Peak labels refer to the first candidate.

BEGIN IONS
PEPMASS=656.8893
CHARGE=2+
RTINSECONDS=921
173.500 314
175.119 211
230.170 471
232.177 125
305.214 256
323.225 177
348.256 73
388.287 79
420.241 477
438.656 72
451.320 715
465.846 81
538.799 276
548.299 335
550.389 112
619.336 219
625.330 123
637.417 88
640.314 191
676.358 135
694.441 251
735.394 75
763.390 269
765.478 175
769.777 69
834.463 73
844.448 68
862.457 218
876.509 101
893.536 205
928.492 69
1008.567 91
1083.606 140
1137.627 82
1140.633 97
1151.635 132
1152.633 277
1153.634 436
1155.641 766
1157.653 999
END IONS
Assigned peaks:
mz,ion
305.21,tag ion
420.24,b1
451.32,y1
548.30,b2
550.39,y2
619.34,b3
637.42,y3
676.36,b4
694.44,y4
735.39,a5
763.39,b5
765.48,y5
834.46,a6
844.45,b6-H2O
862.46,b6
876.51,y6-NH3
893.54,y6
Ranked matches:
  (+304.21)-DQAGSVK(+304.21) (firm, 99%)
Modified residues: a TMTpro tag on the N-terminus and a TMTpro tag on K7 | Chemical formula: C44[13C]14H99N11[15N]4O18 | Precursor mass error: -0.2 ppm | Backbone bonds with an ion: 6 of 6 | Residues whose order the peaks leave open: none

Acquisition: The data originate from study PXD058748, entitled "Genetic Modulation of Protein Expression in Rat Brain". The sample under study is from Rattus norvegicus. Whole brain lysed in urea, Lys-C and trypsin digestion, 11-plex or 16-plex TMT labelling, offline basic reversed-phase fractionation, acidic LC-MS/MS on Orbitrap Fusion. Recorded for this sample: material: whole brain. The protein sample was treated with trypsin for digestion. Acquired on Orbitrap Fusion with HCD.